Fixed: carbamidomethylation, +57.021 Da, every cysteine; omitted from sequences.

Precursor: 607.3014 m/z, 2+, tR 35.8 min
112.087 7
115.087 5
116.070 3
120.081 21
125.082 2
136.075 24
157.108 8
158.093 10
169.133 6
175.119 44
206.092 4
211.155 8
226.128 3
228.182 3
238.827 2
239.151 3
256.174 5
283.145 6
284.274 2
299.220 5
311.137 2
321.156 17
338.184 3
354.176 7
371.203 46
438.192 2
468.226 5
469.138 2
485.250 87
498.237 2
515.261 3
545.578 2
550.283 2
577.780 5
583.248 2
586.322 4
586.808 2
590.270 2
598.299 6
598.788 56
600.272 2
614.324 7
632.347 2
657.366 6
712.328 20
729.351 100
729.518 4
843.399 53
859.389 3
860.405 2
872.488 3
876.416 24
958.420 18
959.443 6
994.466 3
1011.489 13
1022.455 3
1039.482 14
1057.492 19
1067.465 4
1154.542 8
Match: RVDGSVDFYR (99%)
Mods: none; Calculated mass: 1212.5887 Da; Precursor mass error: -0.4 ppm; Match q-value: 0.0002; From protein: Ficolin-2 (FCN2, Q15485); Residues: 148-157; Species: Homo sapiens; Neutral mass: 1212.588 Da
Assigned peaks: 112.087 imm. R-17, 120.081 imm. F, 136.075 imm. Y, 157.108 y1-18, 158.093 y1-17, 175.119 y1, 228.182 a2, 239.151 b2-17, 256.174 b2, 283.145 int FY-28, 311.137 int FY, 321.156 y2-17, 338.184 y2, 354.176 b3-17, 371.203 b3, 468.226 y3-17, 485.250 y3, 515.261 b5, 583.248 y4-17, 598.299 p-18^2+, 598.788 p-17^2+, 600.272 y4, 614.324 b6, 712.328 b7-17, 729.351 b7, 843.399 y7, 859.389 b8-17, 876.416 b8, 958.420 y8, 1011.489 a9, 1022.455 b9-17, 1039.482 b9, 1057.492 y9

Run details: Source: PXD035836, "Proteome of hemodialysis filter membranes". The specimen is from Homo sapiens. The sample: material: hemodialysis membrane eluate; clinical group: end stage renal disease; treatment: hemodialysis; extract: chaotropic buffer elution; time: day 9; method: Orbitrap Exploris 480 with FAIMS. The digesting enzyme was trypsin. MS2 fragmentation method: HCD.